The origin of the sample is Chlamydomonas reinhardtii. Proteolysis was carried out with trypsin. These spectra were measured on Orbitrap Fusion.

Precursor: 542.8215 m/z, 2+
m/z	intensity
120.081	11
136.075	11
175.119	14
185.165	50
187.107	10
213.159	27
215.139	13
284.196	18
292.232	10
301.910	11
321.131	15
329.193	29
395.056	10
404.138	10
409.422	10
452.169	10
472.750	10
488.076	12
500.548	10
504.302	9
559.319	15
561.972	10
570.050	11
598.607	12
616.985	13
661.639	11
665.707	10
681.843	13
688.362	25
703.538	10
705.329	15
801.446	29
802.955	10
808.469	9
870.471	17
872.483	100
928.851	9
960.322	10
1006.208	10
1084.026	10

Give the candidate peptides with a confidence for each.
- IVALEAELAR	near certain

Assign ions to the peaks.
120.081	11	n/a
136.075	11	n/a
175.119	14	y1
185.165	50	a2
187.107	10	n/a
213.159	27	b2
215.139	13	n/a
284.196	18	b3
292.232	10	n/a
301.910	11	n/a
321.131	15	n/a
329.193	29	n/a
395.056	10	n/a
404.138	10	n/a
409.422	10	n/a
452.169	10	n/a
472.750	10	n/a
488.076	12	n/a
500.548	10	n/a
504.302	9	n/a
559.319	15	y5
561.972	10	n/a
570.050	11	n/a
598.607	12	n/a
616.985	13	n/a
661.639	11	n/a
665.707	10	n/a
681.843	13	n/a
688.362	25	y6
703.538	10	n/a
705.329	15	n/a
801.446	29	y7
802.955	10	n/a
808.469	9	n/a
870.471	17	n/a
872.483	100	y8
928.851	9	n/a
960.322	10	n/a
1006.208	10	n/a
1084.026	10	n/a

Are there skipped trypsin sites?
The peptide contains none.

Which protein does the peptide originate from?
EF-hand domain-containing protein (CHLRE_17g718900v5, A0A2K3CQ62), residues 472 to 481.

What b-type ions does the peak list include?
b2 and b3.